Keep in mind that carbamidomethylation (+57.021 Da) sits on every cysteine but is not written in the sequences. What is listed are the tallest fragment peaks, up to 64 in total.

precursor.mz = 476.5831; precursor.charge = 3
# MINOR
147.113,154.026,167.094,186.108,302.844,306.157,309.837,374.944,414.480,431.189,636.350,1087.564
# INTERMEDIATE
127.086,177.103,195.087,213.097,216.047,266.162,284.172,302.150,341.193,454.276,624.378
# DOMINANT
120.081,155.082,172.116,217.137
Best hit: MIPGFEEGLIGHK
Match probability: 90%
PTMs: none
Elemental formula: C65H102N16O18S
Mass error: -0.3 ppm
Backbone bonds with an ion: 5 of 12
Stretches of unproven order: M1-E7, G8-L9
Peak annotations: imm F (120.081), PG-28 internal (127.086), y1 (147.113), PG internal (155.082), GH-28 internal (167.094), GH internal (195.087), a2 (217.137), y2-18 (266.162), y2 (284.172), PGF internal (302.150), y3 (341.193), PGFE internal (431.189), y4 (454.276), y6 (624.378), b10 (1087.564)

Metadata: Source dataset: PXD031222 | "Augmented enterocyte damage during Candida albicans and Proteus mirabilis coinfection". Species in the dataset: Candida albicans and Proteus mirabilis HI4320. Recorded for this sample: strain: HI4320; medium: KBM cell culture medium; treatment: none (unconditioned medium); time: 5 h. Digest: trypsin. Instrument | Q Exactive HF.